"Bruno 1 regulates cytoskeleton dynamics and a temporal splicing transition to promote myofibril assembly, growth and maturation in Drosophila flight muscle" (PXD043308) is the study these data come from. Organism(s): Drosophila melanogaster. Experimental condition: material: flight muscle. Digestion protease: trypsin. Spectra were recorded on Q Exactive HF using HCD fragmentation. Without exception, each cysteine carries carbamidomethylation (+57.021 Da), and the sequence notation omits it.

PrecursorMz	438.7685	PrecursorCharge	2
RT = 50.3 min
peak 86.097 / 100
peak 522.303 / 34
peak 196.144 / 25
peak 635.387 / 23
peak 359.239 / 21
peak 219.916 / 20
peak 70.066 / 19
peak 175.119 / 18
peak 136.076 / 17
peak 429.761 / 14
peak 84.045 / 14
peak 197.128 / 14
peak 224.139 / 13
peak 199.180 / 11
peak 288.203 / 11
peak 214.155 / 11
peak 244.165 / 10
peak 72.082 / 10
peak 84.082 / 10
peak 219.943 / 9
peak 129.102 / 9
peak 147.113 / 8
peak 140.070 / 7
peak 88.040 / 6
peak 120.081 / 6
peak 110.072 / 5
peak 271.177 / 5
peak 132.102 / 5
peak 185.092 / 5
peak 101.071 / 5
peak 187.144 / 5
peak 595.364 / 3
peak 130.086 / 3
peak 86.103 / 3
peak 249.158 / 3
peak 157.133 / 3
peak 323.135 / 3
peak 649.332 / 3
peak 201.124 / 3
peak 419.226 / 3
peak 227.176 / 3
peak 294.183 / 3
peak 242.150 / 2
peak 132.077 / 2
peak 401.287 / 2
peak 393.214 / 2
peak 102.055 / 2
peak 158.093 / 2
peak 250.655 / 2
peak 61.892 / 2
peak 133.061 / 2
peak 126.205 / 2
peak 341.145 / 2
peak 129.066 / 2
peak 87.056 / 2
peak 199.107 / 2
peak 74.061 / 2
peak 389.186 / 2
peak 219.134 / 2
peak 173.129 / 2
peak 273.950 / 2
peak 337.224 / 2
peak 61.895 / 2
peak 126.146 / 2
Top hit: QLLYAIR
How sure: secure
Error: -0.5 ppm
Bond coverage: 5 of 6
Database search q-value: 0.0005
Order taken from the database: Q1-L2
Peak identities:
peak 86.097 / 100 imm(L/I)
peak 522.303 / 34 y4
peak 196.144 / 25 unknown
peak 635.387 / 23 y5
peak 359.239 / 21 y3
peak 219.916 / 20 unknown
peak 70.066 / 19 unknown
peak 175.119 / 18 y1
peak 136.076 / 17 imm(Y)
peak 429.761 / 14 precursor-H2O^2
peak 84.045 / 14 imm(Q-NH3)
peak 197.128 / 14 unknown
peak 224.139 / 13 b2-H2O
peak 199.180 / 11 int(LL-CO)
peak 288.203 / 11 y2
peak 214.155 / 11 a2
peak 244.165 / 10 unknown
peak 72.082 / 10 unknown
peak 84.082 / 10 unknown
peak 219.943 / 9 unknown
peak 129.102 / 9 unknown
peak 147.113 / 8 unknown
peak 140.070 / 7 unknown
peak 88.040 / 6 unknown
peak 120.081 / 6 unknown
peak 110.072 / 5 unknown
peak 271.177 / 5 y2-NH3
peak 132.102 / 5 unknown
peak 185.092 / 5 unknown
peak 101.071 / 5 a1
peak 187.144 / 5 unknown
peak 595.364 / 3 unknown
peak 130.086 / 3 unknown
peak 86.103 / 3 unknown
peak 249.158 / 3 unknown
peak 157.133 / 3 unknown
peak 323.135 / 3 unknown
peak 649.332 / 3 unknown
peak 201.124 / 3 unknown
peak 419.226 / 3 unknown
peak 227.176 / 3 int(LL)
peak 294.183 / 3 unknown
peak 242.150 / 2 b2
peak 132.077 / 2 unknown
peak 401.287 / 2 unknown
peak 393.214 / 2 unknown
peak 102.055 / 2 unknown
peak 158.093 / 2 y1-NH3
peak 250.655 / 2 unknown
peak 61.892 / 2 unknown
peak 133.061 / 2 unknown
peak 126.205 / 2 unknown
peak 341.145 / 2 unknown
peak 129.066 / 2 unknown
peak 87.056 / 2 unknown
peak 199.107 / 2 unknown
peak 74.061 / 2 unknown
peak 389.186 / 2 unknown
peak 219.134 / 2 unknown
peak 173.129 / 2 unknown
peak 273.950 / 2 unknown
peak 337.224 / 2 b3-H2O
peak 61.895 / 2 unknown
peak 126.146 / 2 unknown